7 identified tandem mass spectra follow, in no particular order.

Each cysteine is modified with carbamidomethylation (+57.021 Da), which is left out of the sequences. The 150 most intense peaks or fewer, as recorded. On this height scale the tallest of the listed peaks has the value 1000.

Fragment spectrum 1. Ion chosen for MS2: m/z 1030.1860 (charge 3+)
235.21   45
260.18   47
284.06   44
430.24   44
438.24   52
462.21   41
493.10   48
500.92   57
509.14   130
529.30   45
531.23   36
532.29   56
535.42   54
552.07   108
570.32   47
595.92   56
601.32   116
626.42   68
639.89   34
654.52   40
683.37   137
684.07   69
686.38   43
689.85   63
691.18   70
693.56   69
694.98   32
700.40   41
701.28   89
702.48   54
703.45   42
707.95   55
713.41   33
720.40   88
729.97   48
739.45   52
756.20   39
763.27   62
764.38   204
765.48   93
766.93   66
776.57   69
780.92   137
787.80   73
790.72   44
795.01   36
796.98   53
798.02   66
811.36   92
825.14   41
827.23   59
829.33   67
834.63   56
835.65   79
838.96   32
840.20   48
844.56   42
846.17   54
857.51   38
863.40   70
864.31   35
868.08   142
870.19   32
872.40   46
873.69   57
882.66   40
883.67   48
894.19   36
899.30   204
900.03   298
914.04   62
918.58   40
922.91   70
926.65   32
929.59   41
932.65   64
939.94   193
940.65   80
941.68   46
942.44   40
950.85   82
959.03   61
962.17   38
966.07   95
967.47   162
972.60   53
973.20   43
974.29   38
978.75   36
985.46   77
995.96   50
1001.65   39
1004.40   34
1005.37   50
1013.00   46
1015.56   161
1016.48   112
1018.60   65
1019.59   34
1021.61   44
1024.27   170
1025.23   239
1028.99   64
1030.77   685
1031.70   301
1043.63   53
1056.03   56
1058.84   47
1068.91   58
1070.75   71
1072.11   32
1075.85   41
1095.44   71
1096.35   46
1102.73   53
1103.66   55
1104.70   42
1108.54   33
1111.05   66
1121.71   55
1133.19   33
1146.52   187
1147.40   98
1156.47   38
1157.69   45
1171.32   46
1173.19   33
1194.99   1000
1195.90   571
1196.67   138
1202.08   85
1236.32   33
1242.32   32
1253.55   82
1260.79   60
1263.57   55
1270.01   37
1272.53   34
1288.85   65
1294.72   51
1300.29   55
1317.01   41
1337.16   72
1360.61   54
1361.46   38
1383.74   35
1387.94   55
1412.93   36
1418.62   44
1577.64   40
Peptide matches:
* LGTPSNMPPNFPYISSPSVSPPTPEPLHK (probable, 90%)
Matched intensity: 24%; Taxon: Homo sapiens
Assigned peaks:
552.07 y10(2+)
570.32 b6
601.32 y11(2+)
683.37 b7-18
701.28 b7
720.40 y6
764.38 y21(3+)
939.94 y26(3+)
967.47 y18(2+)
1015.56 y9
1016.48 y9 M+1
1024.27 parent-18(3+)
1102.73 y10
1146.52 y21(2+)
1156.47 b11
1194.99 y22(2+)
1253.55 b12

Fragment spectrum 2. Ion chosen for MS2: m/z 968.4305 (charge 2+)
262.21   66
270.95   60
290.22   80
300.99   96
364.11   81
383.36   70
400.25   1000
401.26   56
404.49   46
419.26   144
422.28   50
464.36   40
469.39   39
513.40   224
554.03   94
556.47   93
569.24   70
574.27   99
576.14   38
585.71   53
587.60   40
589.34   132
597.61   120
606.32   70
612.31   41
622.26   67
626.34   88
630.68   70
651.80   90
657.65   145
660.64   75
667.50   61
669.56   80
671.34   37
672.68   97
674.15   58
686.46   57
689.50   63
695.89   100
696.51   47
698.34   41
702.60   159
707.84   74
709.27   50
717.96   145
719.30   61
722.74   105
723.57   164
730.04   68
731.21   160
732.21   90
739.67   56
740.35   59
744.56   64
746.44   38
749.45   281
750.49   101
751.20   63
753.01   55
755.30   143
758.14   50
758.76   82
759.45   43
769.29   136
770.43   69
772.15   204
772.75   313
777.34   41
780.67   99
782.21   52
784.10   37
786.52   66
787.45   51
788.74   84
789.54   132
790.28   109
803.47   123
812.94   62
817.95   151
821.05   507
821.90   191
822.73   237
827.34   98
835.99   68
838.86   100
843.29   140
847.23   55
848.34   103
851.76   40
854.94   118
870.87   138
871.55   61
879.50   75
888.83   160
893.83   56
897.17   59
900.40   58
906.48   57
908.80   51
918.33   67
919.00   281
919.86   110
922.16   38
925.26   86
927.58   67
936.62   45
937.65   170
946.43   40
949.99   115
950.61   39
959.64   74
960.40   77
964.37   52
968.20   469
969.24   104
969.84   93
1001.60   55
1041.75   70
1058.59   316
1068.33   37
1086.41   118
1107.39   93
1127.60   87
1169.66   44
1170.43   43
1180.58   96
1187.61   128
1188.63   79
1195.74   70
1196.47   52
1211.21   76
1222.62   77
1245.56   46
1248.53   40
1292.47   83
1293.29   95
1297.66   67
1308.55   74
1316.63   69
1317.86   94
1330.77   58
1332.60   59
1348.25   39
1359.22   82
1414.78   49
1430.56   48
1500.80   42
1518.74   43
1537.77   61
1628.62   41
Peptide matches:
* M[+15.9949]AAENSEEGNTCIIPQR (confident, 99%)
Matched intensity: 22%; Taxon: Homo sapiens
Assigned peaks:
262.21 a3
290.22 b3
383.36 y3-17
400.25 y3
419.26 b4
513.40 y4
626.34 y5
702.60 y12(2+)
749.45 b7
750.49 b7 M+1
759.45 y13(2+)
786.52 y6
918.33 b9-17
1001.60 y8
1058.59 y9
1169.66 y10-18
1187.61 y10
1188.63 y10 M+1
1292.47 b12-18
1316.63 y11
1500.80 y13-17
1518.74 b14-18

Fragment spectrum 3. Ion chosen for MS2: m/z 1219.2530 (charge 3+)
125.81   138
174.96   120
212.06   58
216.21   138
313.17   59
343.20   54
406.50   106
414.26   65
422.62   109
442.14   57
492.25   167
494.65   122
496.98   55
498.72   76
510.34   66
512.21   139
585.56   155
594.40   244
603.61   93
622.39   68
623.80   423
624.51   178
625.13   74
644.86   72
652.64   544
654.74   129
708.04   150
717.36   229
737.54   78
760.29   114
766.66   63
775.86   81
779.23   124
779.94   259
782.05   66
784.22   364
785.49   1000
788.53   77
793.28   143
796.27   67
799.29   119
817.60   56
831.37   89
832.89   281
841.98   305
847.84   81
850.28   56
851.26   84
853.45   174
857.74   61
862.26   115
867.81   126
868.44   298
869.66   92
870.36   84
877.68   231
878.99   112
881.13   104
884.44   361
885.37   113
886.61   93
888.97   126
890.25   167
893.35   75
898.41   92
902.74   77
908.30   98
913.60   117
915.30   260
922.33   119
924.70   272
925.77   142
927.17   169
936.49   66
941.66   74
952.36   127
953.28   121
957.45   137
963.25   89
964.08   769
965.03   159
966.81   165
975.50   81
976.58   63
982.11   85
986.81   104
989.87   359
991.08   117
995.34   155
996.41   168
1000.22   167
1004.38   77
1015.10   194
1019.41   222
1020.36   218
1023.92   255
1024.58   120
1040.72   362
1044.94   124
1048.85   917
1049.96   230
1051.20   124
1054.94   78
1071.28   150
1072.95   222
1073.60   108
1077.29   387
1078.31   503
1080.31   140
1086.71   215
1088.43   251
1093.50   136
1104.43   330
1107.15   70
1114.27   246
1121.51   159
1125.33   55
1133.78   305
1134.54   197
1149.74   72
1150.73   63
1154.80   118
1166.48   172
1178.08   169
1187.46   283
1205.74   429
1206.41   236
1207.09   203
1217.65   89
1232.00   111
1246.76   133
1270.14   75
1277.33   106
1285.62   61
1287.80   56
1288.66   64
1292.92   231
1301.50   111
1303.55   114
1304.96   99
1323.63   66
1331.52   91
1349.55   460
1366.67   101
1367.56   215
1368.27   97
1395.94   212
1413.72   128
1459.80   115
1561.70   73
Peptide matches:
* GPPGSQSQQGPPQGSLGPPPQGGMQGPPGPQGQQNPAR (probable, 90%)
Matched intensity: 18%; Taxon: Homo sapiens
Assigned peaks:
174.96 y1
343.20 y3
623.80 y12(2+) or b13(2+)
652.64 y13(2+) or b14(2+)
782.05 y15(2+)
850.28 b9-17
898.41 y8
995.34 y9
1000.22 y20(2+)
1004.38 b11-17
1048.85 y21(2+)
1077.29 y22(2+)
1133.78 y23(2+)
1149.74 y11
1150.73 y11 M+1
1205.74 y25(2+) or b26(2+)
1246.76 y12 or b13
1303.55 y13 or b14
1366.67 y28(2+)
1413.72 y14-18

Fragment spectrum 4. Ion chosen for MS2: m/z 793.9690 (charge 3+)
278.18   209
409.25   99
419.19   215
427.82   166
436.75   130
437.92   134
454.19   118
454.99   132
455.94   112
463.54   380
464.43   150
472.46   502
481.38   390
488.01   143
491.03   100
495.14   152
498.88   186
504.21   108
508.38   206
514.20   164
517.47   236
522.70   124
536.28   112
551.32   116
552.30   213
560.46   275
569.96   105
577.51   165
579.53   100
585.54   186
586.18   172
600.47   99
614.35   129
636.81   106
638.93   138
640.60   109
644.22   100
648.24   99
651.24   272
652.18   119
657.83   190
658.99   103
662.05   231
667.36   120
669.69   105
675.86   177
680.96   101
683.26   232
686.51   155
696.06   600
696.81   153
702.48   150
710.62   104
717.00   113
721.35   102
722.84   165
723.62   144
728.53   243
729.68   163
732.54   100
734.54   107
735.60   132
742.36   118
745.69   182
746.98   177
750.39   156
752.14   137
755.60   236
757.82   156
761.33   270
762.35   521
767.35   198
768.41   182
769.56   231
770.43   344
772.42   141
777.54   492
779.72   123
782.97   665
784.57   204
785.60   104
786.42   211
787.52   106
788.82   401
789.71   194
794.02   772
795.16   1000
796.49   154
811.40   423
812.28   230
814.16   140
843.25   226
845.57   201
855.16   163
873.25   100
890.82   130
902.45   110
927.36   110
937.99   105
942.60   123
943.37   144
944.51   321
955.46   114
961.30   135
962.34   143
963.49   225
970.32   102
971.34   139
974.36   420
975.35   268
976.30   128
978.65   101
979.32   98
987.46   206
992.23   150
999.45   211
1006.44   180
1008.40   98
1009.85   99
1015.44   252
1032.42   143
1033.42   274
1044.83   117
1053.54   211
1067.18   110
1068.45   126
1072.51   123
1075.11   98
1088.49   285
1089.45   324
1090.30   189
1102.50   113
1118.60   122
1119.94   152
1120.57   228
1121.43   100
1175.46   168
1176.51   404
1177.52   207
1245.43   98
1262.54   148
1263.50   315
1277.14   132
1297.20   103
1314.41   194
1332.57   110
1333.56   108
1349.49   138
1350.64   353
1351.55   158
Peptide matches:
* [-17.0265]-QHMDSSTSAASSSNYCNQM[+15.9949]M[+15.9949]K (probable, 90%)
Matched intensity: 9%; Taxon: Bos taurus
Assigned peaks:
495.14 b4
683.26 y5
762.35 y13(2+)
769.56 b15(2+)
770.43 b7
843.25 y6
943.37 y17(2+)
970.32 b18(2+)
999.45 b10
1006.44 y7
1120.57 y8
1121.43 y8 M+1

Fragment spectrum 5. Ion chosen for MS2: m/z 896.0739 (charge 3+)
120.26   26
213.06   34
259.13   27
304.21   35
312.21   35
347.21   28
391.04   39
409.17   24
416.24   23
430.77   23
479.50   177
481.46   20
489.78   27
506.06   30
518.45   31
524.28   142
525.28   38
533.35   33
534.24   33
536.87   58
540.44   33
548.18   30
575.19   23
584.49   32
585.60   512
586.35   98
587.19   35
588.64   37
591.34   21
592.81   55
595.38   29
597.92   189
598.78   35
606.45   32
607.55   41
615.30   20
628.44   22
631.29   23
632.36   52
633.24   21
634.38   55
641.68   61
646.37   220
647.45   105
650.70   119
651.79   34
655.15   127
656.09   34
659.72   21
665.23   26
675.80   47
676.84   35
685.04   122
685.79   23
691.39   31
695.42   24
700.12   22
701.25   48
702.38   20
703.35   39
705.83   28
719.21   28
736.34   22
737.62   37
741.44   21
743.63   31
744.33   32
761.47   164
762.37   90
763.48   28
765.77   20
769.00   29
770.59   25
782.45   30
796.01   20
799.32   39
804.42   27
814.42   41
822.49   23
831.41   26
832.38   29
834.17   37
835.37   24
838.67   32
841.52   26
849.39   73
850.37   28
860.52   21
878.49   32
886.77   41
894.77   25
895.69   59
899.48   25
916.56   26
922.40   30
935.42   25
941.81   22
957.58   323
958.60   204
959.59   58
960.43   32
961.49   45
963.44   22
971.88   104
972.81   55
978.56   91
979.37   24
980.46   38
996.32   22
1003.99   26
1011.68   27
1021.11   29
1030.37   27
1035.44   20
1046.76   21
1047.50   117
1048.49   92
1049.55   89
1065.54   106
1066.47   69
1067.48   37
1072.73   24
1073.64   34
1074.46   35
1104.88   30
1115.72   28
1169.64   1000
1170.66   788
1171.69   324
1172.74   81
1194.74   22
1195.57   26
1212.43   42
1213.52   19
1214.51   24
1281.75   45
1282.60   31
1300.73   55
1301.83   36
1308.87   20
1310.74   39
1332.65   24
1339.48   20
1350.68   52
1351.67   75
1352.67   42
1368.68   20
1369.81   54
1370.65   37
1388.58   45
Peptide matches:
* QFDEESLESFSSMPDPVDPTTVTK (confident, 99%)
Matched intensity: 40%; Taxon: Homo sapiens
Assigned peaks:
347.21 y3
479.50 y9(2+)
585.60 y11(2+)
628.44 y6-18
631.29 b5-18
646.37 y6
647.45 y6 M+1
650.70 y12(2+) or b11(2+)
685.04 b12-18(2+)
736.34 b6
761.47 y7
762.37 y7 M+1
831.41 b7-18
849.39 b7
850.37 b7 M+1
860.52 y8
957.58 y9
958.60 y9 M+1
978.56 b8
979.37 b8 M+1
1047.50 b9-18
1065.54 b9
1066.47 b9 M+1
1169.64 y11
1195.57 b10-17
1300.73 y12
1301.83 y12 M+1

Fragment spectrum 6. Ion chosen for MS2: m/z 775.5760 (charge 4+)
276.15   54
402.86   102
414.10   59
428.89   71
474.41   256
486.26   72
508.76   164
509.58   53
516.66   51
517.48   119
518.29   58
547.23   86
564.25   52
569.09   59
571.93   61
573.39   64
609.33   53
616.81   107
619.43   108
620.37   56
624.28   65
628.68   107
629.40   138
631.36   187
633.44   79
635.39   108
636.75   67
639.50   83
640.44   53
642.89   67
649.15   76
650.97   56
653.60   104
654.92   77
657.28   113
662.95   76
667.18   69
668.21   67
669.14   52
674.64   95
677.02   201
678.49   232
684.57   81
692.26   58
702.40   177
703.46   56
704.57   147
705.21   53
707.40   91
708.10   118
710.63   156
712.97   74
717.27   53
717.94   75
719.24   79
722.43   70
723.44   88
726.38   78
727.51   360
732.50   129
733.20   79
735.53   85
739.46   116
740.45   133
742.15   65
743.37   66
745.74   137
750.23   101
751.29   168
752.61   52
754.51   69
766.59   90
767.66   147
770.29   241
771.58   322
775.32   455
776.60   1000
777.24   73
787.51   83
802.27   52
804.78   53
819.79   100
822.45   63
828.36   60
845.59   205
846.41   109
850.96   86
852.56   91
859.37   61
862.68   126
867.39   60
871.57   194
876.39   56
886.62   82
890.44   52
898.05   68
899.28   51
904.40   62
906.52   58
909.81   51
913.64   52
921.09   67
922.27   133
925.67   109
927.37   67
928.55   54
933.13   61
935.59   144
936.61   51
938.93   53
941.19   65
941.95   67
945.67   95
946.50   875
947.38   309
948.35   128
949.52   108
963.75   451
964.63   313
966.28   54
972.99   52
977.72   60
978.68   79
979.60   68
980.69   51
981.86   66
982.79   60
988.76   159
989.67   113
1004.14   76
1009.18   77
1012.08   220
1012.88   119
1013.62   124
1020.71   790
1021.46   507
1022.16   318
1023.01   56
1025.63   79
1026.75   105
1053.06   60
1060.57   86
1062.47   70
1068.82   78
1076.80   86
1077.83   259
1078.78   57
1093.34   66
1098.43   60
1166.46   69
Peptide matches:
* LYHTTGNCINGDDCM[+15.9949]FSHDPLTEETR (probable, 90%)
Matched intensity: 12%; Taxon: Homo sapiens
Assigned peaks:
276.15 y2
474.41 b8(2+)
635.39 y5
787.51 b7
819.79 y13(2+)
845.59 y7
846.41 y7 M+1
963.75 y16(2+)
1020.71 y17(2+)
1060.57 b9

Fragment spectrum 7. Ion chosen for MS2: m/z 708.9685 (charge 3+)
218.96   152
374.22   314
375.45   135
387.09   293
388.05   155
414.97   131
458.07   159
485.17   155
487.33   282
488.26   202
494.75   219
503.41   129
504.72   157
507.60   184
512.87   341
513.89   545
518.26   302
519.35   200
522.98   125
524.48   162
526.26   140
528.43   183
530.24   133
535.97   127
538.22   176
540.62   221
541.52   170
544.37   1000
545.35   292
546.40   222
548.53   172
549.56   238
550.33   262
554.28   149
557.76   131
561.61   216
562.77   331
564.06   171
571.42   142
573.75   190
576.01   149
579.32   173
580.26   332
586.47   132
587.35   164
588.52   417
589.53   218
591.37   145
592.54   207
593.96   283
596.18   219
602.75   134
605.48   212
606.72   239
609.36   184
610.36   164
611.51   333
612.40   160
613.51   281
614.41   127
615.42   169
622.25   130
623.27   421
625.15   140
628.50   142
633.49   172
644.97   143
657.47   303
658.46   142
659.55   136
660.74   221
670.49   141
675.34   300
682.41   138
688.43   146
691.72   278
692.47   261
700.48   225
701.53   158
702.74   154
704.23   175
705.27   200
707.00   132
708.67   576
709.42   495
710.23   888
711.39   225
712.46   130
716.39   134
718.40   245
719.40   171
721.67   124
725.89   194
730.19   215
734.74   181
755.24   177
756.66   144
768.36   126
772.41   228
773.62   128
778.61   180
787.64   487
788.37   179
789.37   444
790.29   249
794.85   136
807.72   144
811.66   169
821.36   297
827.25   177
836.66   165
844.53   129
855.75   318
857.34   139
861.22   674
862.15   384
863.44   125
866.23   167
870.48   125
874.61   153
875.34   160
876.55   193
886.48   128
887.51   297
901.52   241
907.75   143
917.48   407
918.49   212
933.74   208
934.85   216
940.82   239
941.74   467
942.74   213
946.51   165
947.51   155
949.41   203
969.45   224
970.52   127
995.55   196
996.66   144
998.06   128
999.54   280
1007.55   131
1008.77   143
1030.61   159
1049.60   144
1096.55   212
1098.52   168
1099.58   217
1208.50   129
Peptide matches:
* EDCFDGDHTFEDIGLAAGR (confident, 99%)
Matched intensity: 14%; Taxon: Homo sapiens
Assigned peaks:
374.22 y4
487.33 y5
544.37 y6
545.35 y6 M+1
657.47 y7
658.46 y7 M+1
730.19 y14(2+)
734.74 b12(2+)
772.41 y8
787.64 y15(2+)
861.22 y16(2+)
876.55 b15(2+)
901.52 y9

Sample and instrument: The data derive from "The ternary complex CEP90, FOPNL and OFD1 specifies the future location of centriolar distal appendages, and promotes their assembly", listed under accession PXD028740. The sample analysed here came from Homo sapiens. Experimental condition: strain: HEK293 Flp-In T-REx; material: centrosome-nucleus complexes; extract: streptavidin pull-down (BioID). Proteolytic enzyme: trypsin. The spectra come from Orbitrap Fusion, and fragmentation was by CID. Fragment masses are of low resolution, good to about 0.5 m/z.